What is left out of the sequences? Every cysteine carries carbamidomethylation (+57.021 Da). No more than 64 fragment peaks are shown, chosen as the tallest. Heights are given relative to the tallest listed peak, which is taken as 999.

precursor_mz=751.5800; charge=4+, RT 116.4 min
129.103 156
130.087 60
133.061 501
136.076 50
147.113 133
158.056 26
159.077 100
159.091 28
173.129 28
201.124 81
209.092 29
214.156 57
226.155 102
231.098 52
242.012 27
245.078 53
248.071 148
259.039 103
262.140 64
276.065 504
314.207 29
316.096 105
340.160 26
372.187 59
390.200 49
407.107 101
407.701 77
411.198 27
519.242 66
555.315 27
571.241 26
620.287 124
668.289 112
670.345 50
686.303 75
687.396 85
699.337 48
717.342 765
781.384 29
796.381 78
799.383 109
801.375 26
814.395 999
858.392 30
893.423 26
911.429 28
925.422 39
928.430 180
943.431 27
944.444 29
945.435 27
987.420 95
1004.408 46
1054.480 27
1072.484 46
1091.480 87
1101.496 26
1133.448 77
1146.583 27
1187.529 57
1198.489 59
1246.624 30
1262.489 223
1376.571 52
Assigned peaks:
y_1: 147.113
y_2: 262.140
y_3: 390.200
y_4: 519.242
y_5: 620.287
y_6: 717.342
y_7: 814.395
y_7 2+: 407.701
y_8: 943.431
y_9: 1072.484
b_2: 276.065
b_3: 407.107
b_8: 1004.408
b_9: 1133.448
b_10: 1262.489
y_1-H2O: 129.103
y_1-NH3: 130.087
y_3-H2O: 372.187
y_6-H2O: 699.337
y_7-H2O: 796.381
y_8-H2O: 925.422
y_9-H2O: 1054.480
b_10-CH4SO: 1198.489
a_2: 248.071
internal VT-CO: 173.129
internal VT: 201.124
internal PK: 226.155
internal TE: 231.098
internal ED: 245.078
internal PKVTE: 555.315
internal PPTEQD: 668.289
internal PKVTED: 670.345
Proposed peptide: DCMLM[Oxidation]SHLEEPKVTEDEEPPTEQDK [high]
Elemental formula: C123H195N31O50S3; Protein: Importin-11 (IPO11, Q9UI26); Protein's organism: Homo sapiens

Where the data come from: Derived from Homo sapiens. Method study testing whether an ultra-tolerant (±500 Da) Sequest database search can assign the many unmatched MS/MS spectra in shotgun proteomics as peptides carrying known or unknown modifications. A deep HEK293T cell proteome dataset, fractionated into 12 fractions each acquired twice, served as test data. Sample conditions: strain: HEK293T; material: cells; method: Q Exactive, data-dependent MS/MS. Protease: trypsin. Fragmented by HCD.